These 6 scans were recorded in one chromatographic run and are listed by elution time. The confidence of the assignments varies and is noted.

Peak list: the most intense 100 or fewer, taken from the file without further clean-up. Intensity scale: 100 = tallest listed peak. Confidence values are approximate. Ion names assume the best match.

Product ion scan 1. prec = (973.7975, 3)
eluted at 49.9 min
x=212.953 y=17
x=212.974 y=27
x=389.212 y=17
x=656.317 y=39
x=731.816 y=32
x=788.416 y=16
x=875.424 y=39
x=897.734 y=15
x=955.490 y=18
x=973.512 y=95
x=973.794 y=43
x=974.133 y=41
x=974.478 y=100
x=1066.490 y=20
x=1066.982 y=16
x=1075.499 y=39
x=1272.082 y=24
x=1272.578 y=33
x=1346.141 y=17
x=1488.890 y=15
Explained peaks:
y3 389.21
y8 875.42
y10 1075.50
y12++ 656.32
y13++ 731.82
y20++ 1066.49
y24++ 1272.08
b7 788.42
b9-NH3 955.49
prec+++ 973.79
prec+++ M+1 974.13
y20++ M+1 1066.98
y24++ M+1 1272.58
Best hit: KTFPTVNPSTGDVIC[Trioxidation]HVAEGDKADVDR [40%]

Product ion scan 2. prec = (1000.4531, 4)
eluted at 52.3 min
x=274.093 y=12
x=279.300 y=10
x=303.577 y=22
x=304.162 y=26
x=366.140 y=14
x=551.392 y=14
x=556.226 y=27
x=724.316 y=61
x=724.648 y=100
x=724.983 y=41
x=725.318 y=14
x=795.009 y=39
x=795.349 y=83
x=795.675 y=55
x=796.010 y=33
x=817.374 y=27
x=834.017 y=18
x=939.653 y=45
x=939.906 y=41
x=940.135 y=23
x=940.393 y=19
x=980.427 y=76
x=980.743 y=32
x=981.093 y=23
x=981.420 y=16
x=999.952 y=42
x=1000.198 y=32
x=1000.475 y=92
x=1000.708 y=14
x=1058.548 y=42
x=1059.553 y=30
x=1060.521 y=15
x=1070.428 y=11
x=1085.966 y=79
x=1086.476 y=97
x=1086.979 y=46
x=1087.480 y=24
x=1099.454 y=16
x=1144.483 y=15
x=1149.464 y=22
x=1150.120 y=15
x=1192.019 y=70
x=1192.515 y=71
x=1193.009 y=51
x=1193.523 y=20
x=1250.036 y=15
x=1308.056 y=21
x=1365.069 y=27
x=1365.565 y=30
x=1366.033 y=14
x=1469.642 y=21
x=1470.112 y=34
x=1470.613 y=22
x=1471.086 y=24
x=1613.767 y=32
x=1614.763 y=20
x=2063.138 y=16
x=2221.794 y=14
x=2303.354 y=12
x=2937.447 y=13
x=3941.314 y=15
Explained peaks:
y2 304.16
y19++ 1085.97
y19+++ 724.32
y21++ 1192.02
y21+++ 795.01
y26++ 1469.64
b5 551.39
b10 1058.55
b15 1613.77
internal PLDDD 556.23
y19+++ M+1 724.65
y19+++ M+2 724.98
y19+++ M+3 725.32
y21+++ M+1 795.35
b10 M+1 1059.55
y19++ M+1 1086.48
y19++ M+2 1086.98
y19++ M+3 1087.48
y21++ M+1 1192.52
y21++ M+2 1193.01
b15 M+1 1614.76
Best hit: KIPIVSSM[Oxidation]ADPLDDDPDPDEGRLEGSEQNSHMAEER via the M+3 peak [55%]

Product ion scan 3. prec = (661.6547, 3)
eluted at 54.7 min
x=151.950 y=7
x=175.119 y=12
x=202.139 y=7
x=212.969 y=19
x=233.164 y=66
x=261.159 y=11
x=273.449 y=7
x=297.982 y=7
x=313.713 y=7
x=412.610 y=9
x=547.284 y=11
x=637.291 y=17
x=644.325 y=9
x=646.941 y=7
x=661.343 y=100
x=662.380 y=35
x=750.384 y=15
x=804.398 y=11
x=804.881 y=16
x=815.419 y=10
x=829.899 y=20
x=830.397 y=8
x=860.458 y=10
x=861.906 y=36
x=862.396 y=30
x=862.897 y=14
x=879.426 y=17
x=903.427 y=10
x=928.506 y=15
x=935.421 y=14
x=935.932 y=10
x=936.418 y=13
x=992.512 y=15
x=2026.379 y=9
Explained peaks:
y1 175.12
y5 637.29
y6 750.38
y7 879.43
y8 992.51
y14++ 804.40
y15++ 861.91
y16++ 935.42
b2 261.16
y7-NH3 862.40
y8-CH4SO 928.51
y15-CH4SO++ 829.90
a2 233.16
y15-CH4SO++ M+1 830.40
Best hit: LFDSNNDGKLELTE[Methyl]M[Oxidation]AR [85%]

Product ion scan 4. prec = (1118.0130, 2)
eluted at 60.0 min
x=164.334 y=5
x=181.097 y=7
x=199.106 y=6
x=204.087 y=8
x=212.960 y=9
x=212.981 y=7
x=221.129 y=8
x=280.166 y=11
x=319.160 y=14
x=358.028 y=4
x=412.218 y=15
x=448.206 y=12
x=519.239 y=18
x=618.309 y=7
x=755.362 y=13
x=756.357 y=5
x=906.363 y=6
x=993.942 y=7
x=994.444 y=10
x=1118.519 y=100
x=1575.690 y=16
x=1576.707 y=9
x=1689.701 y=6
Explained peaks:
y3 319.16
y4 448.21
y5 519.24
y6 618.31
y7 755.36
y8 906.36
y15 1575.69
y16 1689.70
y19++ 993.94
a2 221.13
internal PT-H2O 181.10
internal PT 199.11
internal PTVN 412.22
y19++ M+1 994.44
y15 M+1 1576.71
Best hit: TFPTVNPSTGDVIC[Trioxidation]HVAEGDK [40%]

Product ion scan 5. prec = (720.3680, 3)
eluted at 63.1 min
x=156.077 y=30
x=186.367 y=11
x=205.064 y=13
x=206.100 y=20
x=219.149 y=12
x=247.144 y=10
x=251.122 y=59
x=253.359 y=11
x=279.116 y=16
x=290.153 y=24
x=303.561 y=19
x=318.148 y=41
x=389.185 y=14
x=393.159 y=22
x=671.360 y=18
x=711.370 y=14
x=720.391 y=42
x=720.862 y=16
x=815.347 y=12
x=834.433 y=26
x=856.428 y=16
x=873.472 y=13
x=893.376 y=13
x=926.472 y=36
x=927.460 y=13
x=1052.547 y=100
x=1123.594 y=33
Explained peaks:
y1 156.08
y9 926.47
y16++ 834.43
b2 279.12
b3 393.16
b8 893.38
a2 251.12
Best hit: MFNVTDNAVIKPGTPLYAAH [90%]
Cleavage: one end was not made by the enzyme

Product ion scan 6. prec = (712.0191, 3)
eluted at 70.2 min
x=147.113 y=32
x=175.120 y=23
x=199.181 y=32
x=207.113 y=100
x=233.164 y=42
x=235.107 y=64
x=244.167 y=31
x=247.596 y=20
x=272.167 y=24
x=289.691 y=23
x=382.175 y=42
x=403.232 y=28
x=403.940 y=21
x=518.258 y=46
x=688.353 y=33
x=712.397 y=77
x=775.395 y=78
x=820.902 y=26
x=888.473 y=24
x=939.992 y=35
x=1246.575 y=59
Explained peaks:
y1 147.11
y4 403.23
y5 518.26
y7 688.35
y8 775.40
y9 888.47
b2 235.11
b3 382.18
b11 1246.58
a2 207.11
Best hit: SFFIALGHDEEISGIN[Deamidated]GAQK [90%]

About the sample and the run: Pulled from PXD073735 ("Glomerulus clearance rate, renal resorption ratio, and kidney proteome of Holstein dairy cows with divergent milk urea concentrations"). Sampled organism(s): Bos taurus. The sample: strain: German Holstein; material: kidney cortex and medulla; medium: total mixed ration, 15% crude protein. The protease used was trypsin. Instrument = Q Exactive HF.